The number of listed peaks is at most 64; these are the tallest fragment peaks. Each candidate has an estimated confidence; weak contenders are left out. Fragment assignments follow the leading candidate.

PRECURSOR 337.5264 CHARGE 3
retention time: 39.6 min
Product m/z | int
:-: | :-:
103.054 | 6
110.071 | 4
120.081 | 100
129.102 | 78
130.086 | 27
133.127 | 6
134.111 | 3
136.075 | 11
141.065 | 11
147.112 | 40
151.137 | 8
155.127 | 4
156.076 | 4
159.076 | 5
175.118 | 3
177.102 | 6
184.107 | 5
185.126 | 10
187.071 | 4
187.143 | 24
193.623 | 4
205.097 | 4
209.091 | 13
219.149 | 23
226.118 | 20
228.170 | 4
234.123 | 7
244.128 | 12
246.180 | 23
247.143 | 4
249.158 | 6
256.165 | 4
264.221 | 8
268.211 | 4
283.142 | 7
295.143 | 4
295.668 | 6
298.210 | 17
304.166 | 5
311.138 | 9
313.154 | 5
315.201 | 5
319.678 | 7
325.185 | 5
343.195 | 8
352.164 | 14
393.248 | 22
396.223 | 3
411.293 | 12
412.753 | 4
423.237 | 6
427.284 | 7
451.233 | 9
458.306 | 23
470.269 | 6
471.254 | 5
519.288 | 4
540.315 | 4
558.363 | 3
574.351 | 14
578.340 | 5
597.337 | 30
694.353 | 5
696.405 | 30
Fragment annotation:
  120.081 imm. F
  129.102 y1-H2O
  147.112 y1
  696.405 y6
  597.337 y5
  130.086 y1-NH3
  246.180 y2
  393.248 y3
  352.164 internal GFF
  451.233 internal VGFF
  343.195 internal DKV
  470.269 y8 2+
  304.166 internal VGF
  159.076 a2
  471.254 b5
  412.753 y7 2+
  228.170 y2-H2O
  540.315 y4
  187.071 b2
  396.223 b4-H2O
Matches:
* ADKVGFFVK | 99%
Theoretical neutral mass: 1009.5597 Da; Precursor error: -2.3 ppm; Matched intensity: 54%; Protein match: Structural maintenance of chromosomes protein 5 (SMC5, Q8IY18); Position in protein: 107-115; Protein's organism: Homo sapiens; Precursor neutral mass: 1009.557 Da; Order taken from the database: none

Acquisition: The sample originates from Homo sapiens. Conditions of this sample: extract: whole proteome; method: triplex SILAC (light/medium/heavy), basic reversed-phase fractionation, Q Exactive; silac mix: light lenalidomide 1 uM, medium lenalidomide 10 uM, heavy DMSO; fraction: 06. The digesting enzyme was trypsin. Fragmentation by HCD.